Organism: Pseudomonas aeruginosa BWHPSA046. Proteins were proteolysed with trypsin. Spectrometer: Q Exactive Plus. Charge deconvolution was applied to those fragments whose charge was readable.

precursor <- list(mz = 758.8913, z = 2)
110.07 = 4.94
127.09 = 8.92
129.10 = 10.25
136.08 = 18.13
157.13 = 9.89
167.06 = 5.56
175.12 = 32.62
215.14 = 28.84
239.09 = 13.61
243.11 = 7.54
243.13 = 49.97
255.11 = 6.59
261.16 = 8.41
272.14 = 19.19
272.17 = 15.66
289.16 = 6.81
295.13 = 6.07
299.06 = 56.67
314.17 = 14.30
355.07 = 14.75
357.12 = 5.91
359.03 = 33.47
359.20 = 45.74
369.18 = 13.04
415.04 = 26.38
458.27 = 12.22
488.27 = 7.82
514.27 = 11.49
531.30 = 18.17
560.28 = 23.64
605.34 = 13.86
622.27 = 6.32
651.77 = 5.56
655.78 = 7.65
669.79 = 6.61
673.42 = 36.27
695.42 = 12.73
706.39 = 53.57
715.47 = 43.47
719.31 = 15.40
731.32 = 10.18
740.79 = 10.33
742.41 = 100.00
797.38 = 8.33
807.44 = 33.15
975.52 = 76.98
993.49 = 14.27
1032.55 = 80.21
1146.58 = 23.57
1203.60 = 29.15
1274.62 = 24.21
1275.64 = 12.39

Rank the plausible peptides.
{"IEAGNGPATTFVSPR": "confident, 99%"}

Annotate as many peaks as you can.
y1 = 175.12; y2 = 272.17; y3 = 359.20; y4 = 458.27; y5 = 605.34; y6 = 706.39; y7 = 807.44; y9 = 975.52; y9^2 = 488.27; y10 = 1032.55; y11 = 1146.58; y12 = 1203.60; b2 = 243.13; b3 = 314.17; a2 = 215.14

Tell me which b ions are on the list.
b2 and b3.

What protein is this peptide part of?
Cytochrome C (adhB_2, A0A0F6UH93), residues 415 to 429 (not unique: other genes encoding it, 9).

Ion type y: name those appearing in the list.
y1, y2, y3, y4, y5, y6, y7, y9, y10, y11 and y12.